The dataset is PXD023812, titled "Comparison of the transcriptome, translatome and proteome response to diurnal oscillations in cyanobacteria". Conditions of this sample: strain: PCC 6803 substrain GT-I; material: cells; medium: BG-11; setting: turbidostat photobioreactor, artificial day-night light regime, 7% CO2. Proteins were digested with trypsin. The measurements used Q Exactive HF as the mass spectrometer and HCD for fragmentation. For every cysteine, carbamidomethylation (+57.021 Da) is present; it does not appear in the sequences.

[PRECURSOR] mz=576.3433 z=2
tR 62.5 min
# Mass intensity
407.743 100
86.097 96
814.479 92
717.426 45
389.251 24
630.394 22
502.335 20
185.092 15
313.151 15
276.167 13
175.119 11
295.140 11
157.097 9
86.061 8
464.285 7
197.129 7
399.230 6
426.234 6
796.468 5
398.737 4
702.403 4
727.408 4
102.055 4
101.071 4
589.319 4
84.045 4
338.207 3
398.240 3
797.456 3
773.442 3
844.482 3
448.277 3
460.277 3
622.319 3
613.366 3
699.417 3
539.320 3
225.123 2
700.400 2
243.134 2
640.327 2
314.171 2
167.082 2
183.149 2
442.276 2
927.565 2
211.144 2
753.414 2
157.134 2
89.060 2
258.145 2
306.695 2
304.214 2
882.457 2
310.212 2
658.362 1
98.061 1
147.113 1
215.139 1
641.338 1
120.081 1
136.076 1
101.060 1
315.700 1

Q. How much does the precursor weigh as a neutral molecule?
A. 1150.672 Da [(m/z − 1.00728) × 2].

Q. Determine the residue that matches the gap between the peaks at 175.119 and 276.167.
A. Difference 101.048, in line with threonine (T) (residue mass 101.048).

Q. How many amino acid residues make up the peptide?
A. 10 residues long.

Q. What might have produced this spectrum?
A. {"[Gln->pyro-Glu]-QILPSQILTR": "99%"}

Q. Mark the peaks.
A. y1 (175.12) | y2 (276.17) | y3 (389.25) | y4 (502.34) | y5 (630.39) | y5 2+ (315.70) | y6 (717.43) | y7 (814.48) | y7 2+ (407.74) | y8 (927.57) | y8 2+ (464.29) | b2 (225.12) | b3 (338.21) | y5-NH3 (613.37) | y5-H2O 2+ (306.70) | y6-H2O (699.42) | y6-NH3 (700.40) | y7-H2O (796.47) | y7-NH3 (797.46) | y7-H2O 2+ (398.74) | y7-NH3 2+ (399.23) | a1 (84.05) | a2 (197.13) | a3 (310.21) | int PS-CO (157.10) | int PS-H2O (167.08) | int PS (185.09) | int LT (215.14) | int PSQ-H2O (295.14) | int PSQ (313.15) | int LPSQ (426.23) | int PSQIL (539.32) | immonium L/I (86.10) | immonium Q (101.07)
Looks chimeric with: IPSTPGSLEAALEALEK/3 at m/z 575.98, with y1 (147.11) | b2 (211.14) | y4 (460.28) | y5 (589.32) | b7 (640.33) | y6 (702.40) | b8 (753.41) | y7 (773.44) | y8 (844.48) | b9 (882.46)